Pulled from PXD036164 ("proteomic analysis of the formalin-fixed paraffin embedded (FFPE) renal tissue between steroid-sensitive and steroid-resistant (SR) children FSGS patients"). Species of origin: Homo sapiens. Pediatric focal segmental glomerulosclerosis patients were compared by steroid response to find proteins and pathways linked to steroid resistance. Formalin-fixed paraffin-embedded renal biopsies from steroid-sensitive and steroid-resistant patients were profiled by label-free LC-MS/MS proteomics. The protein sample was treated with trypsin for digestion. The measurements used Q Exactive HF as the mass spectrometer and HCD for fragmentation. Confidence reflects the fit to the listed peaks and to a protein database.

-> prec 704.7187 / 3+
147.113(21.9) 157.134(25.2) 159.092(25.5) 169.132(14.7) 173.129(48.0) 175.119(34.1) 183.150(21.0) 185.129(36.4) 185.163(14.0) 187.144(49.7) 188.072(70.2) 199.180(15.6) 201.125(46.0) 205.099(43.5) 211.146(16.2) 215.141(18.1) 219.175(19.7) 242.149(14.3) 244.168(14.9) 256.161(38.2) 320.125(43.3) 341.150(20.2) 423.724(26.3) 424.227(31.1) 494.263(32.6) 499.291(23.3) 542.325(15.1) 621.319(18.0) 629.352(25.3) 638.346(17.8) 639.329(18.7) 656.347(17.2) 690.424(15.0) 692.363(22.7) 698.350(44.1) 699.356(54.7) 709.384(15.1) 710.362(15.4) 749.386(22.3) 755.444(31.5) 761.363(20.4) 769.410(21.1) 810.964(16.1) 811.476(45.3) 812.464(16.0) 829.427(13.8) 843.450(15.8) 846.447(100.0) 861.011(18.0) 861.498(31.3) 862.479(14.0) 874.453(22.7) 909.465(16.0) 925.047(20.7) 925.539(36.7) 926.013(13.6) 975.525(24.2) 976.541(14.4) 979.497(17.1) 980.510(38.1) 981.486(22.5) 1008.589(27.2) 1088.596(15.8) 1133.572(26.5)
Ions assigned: 147.113 y1 | 761.363 y7 | 874.453 y8 | 1133.572 y11 | 656.347 b6 | 769.410 b7 | 201.125 y2-NH3 | 494.263 b4-H2O
Peptide candidates:
- [+57.0215]-ILNNSGLPITSAIDLEDAAK: very low, 35%
Neutral mass: 2111.134 Da